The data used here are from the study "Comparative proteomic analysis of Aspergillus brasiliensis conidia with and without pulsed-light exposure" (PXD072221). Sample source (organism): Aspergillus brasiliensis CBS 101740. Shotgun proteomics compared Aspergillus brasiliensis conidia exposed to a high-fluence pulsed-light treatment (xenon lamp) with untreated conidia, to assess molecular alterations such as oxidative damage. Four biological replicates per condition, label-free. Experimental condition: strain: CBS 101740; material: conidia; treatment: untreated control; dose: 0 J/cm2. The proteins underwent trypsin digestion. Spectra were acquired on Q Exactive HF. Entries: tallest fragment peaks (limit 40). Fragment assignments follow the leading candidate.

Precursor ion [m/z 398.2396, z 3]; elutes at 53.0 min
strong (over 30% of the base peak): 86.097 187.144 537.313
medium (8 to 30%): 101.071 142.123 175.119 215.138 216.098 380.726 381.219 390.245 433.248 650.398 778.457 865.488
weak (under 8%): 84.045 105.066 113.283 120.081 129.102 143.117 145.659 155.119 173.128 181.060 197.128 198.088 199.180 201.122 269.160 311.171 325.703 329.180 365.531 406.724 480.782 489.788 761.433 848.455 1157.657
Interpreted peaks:
- a2, 187.144
- Imm-L/I, 86.097
- y4, 537.313
- Imm-Q, 101.071
- y5, 650.398
- y7, 865.488
- y1, 175.119
- int SQ, 216.098
- y6-NH3 2+, 381.219
- y3, 390.245
- y6, 778.457
- b2, 215.138
- y7 2+, 433.248
- y6-H2O 2+, 380.726
- Imm-Q-NH3, 84.045
- int LS-CO, 173.128
- int LSQ-H2O, 311.171
- y8 2+, 489.788
- Imm-F, 120.081
- int LS, 201.122
- int LSQ, 329.180
- b2-H2O, 197.128
- y7-NH3, 848.455
- y4 2+, 269.160
- y5 2+, 325.703
- y8-H2O 2+, 480.782
- y6-NH3, 761.433
- int SQ-H2O, 198.088
Proposed sequence: TILSQIFSKR
P(correct): 0.99
Mods: none
Molecular formula: C54H93N15O15
Theoretical neutral mass: 1191.6976 Da
Precursor error: -0.5 ppm
Bond coverage: 7 of 9
From protein: Nephrocystin 3-like N-terminal domain-containing protein (ASPBRDRAFT_211648, A0A1L9U3L0)
Residues: 371-380
Organism: Aspergillus brasiliensis
Observed mass: 1191.697 Da